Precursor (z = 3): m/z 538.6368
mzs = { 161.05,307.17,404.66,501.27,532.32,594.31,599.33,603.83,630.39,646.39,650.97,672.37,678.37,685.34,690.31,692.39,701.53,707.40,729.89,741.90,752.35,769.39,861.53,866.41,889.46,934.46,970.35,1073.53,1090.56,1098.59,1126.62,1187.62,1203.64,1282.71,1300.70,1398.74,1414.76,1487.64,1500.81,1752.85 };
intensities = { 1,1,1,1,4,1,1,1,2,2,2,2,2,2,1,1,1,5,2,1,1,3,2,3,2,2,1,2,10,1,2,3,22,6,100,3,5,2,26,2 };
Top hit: ISLPLGSEERPFLR
How sure: 90%
Molecular formula: C73H120N20O21
Monoisotopic mass: 1612.8937 Da
Matched intensity: 76%
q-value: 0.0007
Order not fixed by the main ion series: G6-R10, P11-R14
Marked peaks: 532.32 [y4], 707.40 [y12^2+], 741.90 [y13-H2O^2+], 1073.53 [y9-NH3], 1090.56 [y9], 1203.64 [y10], 1282.71 [y11-H2O], 1300.70 [y11], 1500.81 [y13]

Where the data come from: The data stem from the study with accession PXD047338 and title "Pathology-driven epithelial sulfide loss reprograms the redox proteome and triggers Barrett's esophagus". The sample was taken from Homo sapiens. Experimental condition: material: esophageal biopsy. Digested with trypsin. Acquisition instrument: timsTOF Pro 2.